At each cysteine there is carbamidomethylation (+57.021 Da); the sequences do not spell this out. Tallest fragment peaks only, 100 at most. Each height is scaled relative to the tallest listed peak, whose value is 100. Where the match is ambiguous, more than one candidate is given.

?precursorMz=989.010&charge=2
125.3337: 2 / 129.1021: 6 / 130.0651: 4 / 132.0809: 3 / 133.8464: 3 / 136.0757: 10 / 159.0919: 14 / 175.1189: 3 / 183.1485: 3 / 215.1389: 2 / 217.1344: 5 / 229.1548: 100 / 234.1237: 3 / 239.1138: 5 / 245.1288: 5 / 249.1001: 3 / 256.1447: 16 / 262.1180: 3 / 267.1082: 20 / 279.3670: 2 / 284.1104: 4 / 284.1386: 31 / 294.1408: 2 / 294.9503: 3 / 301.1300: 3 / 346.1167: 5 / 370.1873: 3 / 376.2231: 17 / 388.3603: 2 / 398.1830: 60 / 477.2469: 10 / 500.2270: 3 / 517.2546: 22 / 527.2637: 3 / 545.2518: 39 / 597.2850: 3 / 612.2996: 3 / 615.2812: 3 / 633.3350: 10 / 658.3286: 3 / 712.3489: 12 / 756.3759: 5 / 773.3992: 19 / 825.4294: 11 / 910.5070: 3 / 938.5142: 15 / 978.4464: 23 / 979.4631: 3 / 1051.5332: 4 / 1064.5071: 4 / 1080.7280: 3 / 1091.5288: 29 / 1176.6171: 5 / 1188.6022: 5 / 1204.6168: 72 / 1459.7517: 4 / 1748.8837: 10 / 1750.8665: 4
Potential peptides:
1. HEPIGVCGQIIPWNFPL	99%
Modifications: only the fixed ones
Bond coverage: 8 of 16
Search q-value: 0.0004
Termini: one end was not made by the enzyme
Residues the ladder does not order: H1-E2, P3-I4, G5-V6, C7-Q9, P12-N14, P16-L17
Peak assignments: 229.1548 y2 +PL, 376.2231 y3 +F, 773.3992 y6 +PWN, 267.1082 b2 +HE, 477.2469 b4 +PI, 633.3350 b6 +GV, 978.4464 b9 +CGQ, 1091.5288 b10 +I, 1204.6168 b11 +I, 756.3759 y6-NH3, 249.1001 b2-H2O, 239.1138 a2, 1176.6171 a11, 217.1344 internal FP-CO, 234.1237 internal NF-CO, 245.1288 internal FP, 256.1447 internal PW-CO, 262.1180 internal NF, 284.1386 internal PW, 301.1300 internal WN, 346.1167 internal CGQ, 398.1830 internal PWN, 527.2637 internal PIGVC, 545.2518 internal PWNF, 159.0919 immonium W

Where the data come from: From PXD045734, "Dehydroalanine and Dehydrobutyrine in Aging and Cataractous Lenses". The sample is from Homo sapiens. Conditions of this sample: material: lens fiber cells; extract: urea-insoluble fraction; lens region: outer nucleus. For digestion, trypsin was used. Instrument: Q Exactive; fragmentation: HCD.